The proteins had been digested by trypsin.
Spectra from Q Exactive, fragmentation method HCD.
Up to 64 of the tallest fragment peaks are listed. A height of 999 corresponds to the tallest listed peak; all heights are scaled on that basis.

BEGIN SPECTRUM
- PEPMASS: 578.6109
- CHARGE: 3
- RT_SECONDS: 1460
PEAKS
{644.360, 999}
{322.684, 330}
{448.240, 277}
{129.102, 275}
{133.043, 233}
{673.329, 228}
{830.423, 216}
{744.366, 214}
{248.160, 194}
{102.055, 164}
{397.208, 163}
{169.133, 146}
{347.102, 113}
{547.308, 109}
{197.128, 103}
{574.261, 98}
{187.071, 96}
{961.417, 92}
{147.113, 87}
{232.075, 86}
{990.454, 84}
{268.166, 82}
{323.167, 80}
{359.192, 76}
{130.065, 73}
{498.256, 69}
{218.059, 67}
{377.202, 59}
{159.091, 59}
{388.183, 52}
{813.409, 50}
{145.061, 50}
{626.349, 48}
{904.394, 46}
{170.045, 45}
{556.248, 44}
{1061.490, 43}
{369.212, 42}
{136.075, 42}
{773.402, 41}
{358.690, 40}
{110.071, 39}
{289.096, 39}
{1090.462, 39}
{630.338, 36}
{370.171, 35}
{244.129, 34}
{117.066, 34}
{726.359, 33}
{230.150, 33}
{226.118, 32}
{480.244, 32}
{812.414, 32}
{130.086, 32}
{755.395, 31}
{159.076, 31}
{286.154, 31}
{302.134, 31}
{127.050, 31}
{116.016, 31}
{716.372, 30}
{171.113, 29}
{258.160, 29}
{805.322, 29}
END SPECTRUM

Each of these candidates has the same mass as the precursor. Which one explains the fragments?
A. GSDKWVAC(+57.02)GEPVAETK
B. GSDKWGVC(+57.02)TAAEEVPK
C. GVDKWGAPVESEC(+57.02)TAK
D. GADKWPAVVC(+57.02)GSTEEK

A

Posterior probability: 99%
Ion assignments:
147.11	y1 +K
248.16	y2 +T
377.20	y3 +E
448.24	y4 +A
547.31	y5 +V
644.36	y6 +P
322.68	y6²⁺
773.40	y7 +E
830.42	y8 +G
990.45	y9 +C(+57.02)
1061.49	y10 +A
145.06	b2 +GS
388.18	b4 +DK
574.26	b5 +W
673.33	b6 +V
744.37	b7 +A
904.39	b8 +C(+57.02)
961.42	b9 +G
1090.46	b10 +E
129.10	y1-H2O
130.09	y1-NH3
230.15	y2-H2O
359.19	y3-H2O
626.35	y6-H2O
755.40	y7-H2O
812.41	y8-H2O
127.05	b2-H2O
370.17	b4-H2O
556.25	b5-H2O
726.36	b7-H2O
117.07	a2
716.37	a7
159.08	internal-GE-CO
169.13	internal-PV-CO
171.11	internal-VA
187.07	internal-GE
197.13	internal-PV
218.06	internal-C(+57.02)G
232.08	internal-AC(+57.02)
244.13	internal-DK
258.16	internal-WV-CO
268.17	internal-PVA
286.15	internal-WV
289.10	internal-AC(+57.02)G
302.13	internal-AET
347.10	internal-C(+57.02)GE
397.21	internal-EPVA
498.26	internal-PVAET
102.06	imm. E
133.04	imm. C(cam)
159.09	imm. W